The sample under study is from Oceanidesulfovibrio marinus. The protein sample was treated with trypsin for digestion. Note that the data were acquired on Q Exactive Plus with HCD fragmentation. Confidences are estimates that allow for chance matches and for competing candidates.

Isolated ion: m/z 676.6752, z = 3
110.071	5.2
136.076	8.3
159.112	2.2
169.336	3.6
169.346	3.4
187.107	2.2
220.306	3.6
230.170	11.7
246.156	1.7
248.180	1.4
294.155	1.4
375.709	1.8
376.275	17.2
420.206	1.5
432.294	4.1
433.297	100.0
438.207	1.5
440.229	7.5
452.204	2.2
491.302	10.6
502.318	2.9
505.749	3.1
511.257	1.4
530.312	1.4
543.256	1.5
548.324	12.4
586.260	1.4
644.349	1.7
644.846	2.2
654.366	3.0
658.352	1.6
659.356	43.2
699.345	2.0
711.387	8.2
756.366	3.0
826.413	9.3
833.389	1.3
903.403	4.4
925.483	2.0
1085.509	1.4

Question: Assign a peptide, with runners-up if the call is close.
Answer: VGHEYLGM(ox)LSVDGYDK(tmt)
P(correct): 0.90
Other contenders: n/a

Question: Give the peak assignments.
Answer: 376.28 y1 | 491.30 y2 | 246.16 y2++ | 654.37 y3 | 711.39 y4 | 826.41 y5 | 925.48 y6 | 294.16 b3 | 586.26 b5 | 699.35 b6 | 756.37 b7 | 903.40 b8 | 452.20 b8++ | 1085.51 b10-H2O | 543.26 b10-H2O++ | 110.07 immonium H | 136.08 immonium Y | 230.17 whole tag

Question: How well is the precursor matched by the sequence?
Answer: Theory gives m/z 676.6697; the error is then +8.1 ppm.

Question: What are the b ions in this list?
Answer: b3, b5, b6, b7 and b8.